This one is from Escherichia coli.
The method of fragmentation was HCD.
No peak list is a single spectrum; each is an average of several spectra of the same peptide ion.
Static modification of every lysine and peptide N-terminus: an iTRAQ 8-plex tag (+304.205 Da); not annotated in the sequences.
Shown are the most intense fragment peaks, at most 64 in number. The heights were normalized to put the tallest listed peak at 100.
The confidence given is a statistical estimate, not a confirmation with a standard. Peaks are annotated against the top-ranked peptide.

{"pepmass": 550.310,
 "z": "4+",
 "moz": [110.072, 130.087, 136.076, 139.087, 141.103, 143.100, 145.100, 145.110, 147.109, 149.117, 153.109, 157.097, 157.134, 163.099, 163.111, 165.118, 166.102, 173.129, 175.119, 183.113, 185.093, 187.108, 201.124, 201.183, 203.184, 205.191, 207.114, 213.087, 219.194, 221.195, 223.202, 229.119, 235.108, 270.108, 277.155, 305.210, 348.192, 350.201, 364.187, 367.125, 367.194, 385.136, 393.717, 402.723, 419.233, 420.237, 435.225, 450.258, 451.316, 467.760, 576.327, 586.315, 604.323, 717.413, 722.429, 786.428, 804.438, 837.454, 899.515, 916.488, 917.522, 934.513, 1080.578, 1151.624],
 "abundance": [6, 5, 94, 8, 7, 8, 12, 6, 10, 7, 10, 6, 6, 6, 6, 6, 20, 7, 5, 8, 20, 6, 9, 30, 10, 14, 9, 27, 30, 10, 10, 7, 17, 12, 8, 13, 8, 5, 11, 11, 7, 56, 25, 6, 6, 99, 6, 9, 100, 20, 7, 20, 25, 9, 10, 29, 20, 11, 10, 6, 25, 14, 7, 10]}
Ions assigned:
- imm. Y, 136.076
- internal PS-CO, 157.097
- internal SL-CO, 173.129
- internal SL-H2O, 183.113
- internal PS, 185.093
- internal SL, 201.124
- internal YA-CO, 207.114
- internal PD, 213.087
- internal YA, 235.108
- internal PDG, 270.108
- internal LY, 277.155
- cleaved tag, 305.210
- internal LYA, 348.192
- internal SLY, 364.187
- internal PDGD, 385.136
- y5++, 419.233
- b1, 420.237
- internal SLYA, 435.225
- y1, 451.316
- y6++, 467.760
- a3, 576.327
- b3-H2O, 586.315
- b3, 604.323
- b4, 717.413
- y4, 722.429
- b5-H2O, 786.428
- b5, 804.438
- y5, 837.454
- b6-H2O, 899.515
- b6, 917.522
- y6, 934.513
- b7, 1080.578
- b8, 1151.624
Best candidate: DPSLSLYAIPDGDVK, probability 99%
Formula: C85[13C]14H160N22[15N]2O31; Bonds covered: 11 of 14; Protein: Catalase HPII (katE, P21179); Protein positions: 585-599; Protein's organism: Escherichia coli; Order taken from the database: P2-S3, G12-V14